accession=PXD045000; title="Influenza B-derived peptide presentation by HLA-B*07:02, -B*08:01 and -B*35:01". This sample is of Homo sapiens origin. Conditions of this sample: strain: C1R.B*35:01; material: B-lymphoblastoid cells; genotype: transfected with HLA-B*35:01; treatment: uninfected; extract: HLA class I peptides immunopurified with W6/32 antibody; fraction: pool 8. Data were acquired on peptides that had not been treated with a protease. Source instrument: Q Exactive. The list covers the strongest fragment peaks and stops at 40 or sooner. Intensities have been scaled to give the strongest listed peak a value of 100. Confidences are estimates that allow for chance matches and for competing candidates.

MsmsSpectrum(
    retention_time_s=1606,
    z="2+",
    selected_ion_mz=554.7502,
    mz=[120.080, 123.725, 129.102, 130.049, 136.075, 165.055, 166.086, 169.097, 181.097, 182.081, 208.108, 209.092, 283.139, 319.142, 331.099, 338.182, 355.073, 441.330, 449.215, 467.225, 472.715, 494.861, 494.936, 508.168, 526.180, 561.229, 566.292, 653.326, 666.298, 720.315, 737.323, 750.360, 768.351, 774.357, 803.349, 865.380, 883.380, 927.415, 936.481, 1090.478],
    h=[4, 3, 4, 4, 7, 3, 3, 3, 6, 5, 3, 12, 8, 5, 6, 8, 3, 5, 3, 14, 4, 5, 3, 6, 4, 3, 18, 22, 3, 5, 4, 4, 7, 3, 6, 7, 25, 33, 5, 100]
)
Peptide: QPDDSVERY, 99%
Calculated monoisotopic mass: 1107.4833 Da
Error: +2.3 ppm
From protein: Tyrosine--tRNA ligase, mitochondrial (YARS2, Q9Y2Z4)
Species: Homo sapiens
Precursor neutral mass: 1107.486 Da
Annotation:
ion	m/z
imm Y	136.075
y1	182.081
b2-H2O	208.108
b2-NH3	209.092
y2	338.182
y3-H2O	449.215
y3	467.225
b5-NH3	526.180
y4	566.292
y5	653.326
y6	768.351
y7	883.380
b8	927.415